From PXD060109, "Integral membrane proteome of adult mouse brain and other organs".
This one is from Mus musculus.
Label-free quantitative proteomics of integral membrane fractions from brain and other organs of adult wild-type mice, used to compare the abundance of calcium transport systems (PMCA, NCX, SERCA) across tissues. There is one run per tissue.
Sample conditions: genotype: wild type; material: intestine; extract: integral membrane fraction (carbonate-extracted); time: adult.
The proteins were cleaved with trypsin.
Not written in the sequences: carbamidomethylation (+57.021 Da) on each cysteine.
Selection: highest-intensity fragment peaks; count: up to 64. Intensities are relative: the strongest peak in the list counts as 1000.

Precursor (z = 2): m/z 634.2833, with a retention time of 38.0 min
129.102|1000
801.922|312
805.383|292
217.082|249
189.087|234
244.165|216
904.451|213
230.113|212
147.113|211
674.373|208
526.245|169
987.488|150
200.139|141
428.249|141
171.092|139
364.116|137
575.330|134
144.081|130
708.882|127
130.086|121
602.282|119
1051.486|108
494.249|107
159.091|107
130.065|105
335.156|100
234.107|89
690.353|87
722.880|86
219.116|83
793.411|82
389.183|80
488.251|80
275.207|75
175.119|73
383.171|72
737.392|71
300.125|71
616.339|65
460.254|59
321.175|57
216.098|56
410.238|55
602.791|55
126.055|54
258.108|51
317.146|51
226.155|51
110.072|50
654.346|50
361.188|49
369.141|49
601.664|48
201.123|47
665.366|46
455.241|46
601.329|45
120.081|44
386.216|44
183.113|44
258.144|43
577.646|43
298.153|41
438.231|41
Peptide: SEM(ox)VDDNWKK, probability 0.99
Chemical formula: C53H82N14O20S; Precursor error: -2.4 ppm; Explained intensity: 47%; Protein match: Glutamyl aminopeptidase (Enpep, P16406); Protein positions: 256-265; Neutral mass: 1266.552 Da; Residues the ladder does not order: S1-E2, N7-W8
Peak annotations: y1-H2O at 129.102, y1-NH3 at 130.086, y1 at 147.113, imm. W at 159.091, a2 at 189.087, b2 at 217.082, y2 at 275.207, b3 at 364.116, y8-CH4SO 2+ at 494.249, y8 2+ at 526.245, y4 at 575.330, precursor-CH4SO 2+ at 602.282, y5 at 690.353, y6 at 805.383, y7 at 904.451, y8-CH4SO at 987.488, y8 at 1051.486